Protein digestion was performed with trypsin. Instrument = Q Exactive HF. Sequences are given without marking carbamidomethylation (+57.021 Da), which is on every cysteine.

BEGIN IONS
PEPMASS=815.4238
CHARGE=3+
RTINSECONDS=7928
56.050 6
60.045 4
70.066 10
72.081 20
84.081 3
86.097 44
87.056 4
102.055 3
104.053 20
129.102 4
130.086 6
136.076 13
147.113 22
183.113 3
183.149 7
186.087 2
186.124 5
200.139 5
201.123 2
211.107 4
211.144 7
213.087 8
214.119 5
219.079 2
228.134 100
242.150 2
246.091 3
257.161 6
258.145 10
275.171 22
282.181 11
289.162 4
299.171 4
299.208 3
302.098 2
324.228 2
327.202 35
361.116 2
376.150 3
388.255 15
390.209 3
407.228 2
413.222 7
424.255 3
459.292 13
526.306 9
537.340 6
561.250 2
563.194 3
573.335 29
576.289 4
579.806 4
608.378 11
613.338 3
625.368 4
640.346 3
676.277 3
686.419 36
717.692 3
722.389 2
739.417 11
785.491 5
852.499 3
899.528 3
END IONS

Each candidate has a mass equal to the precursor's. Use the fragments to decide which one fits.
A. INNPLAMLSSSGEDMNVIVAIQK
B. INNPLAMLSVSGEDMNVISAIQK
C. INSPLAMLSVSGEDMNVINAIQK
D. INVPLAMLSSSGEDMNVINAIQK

The answer is INVPLAMLSSSGEDMNVINAIQK, option D. Count of matched b and y ions: 5 for A, 5 for B, 9 for C and 15 for D.

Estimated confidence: very high
Assigned peaks: 60.045 is immonium S, 70.066 is immonium P, 72.081 is immonium V, 84.081 is immonium K-NH3, 86.097 is immonium L/I, 87.056 is immonium N, 102.055 is immonium E, 104.053 is immonium M, 129.102 is y1-H2O, 130.086 is y1-NH3, 147.113 is y1, 183.113 is internal LS-H2O, 183.149 is internal PL-CO, 186.087 is internal NA, 186.124 is internal NV-CO, 200.139 is a2, 201.123 is internal LS, 211.107 is b2-NH3, 211.144 is internal PL, 214.119 is internal NV, 228.134 is b2, 242.150 is internal IQ, 246.091 is internal MN, 257.161 is y2-H2O, 258.145 is y2-NH3, 275.171 is y2, 282.181 is internal PLA, 299.171 is internal INA, 299.208 is a3, 302.098 is internal GED, 327.202 is b3, 361.116 is internal DMN, 388.255 is y3, 407.228 is b4-NH3, 413.222 is internal PLAM, 424.255 is b4, 459.292 is y4, 526.306 is internal PLAML, 537.340 is b5, 573.335 is y5, 608.378 is b6, 613.338 is internal PLAMLS, 686.419 is y6, 722.389 is b7-NH3, 739.417 is b7, 785.491 is y7, 852.499 is b8, 899.528 is y8
Apparently also in the isolation window: QVVNIAVANPDYPIIMQWTGGR (3+, m/z 814.76): 289.162 is y3, 390.209 is y4, 576.289 is y5, 625.368 is b6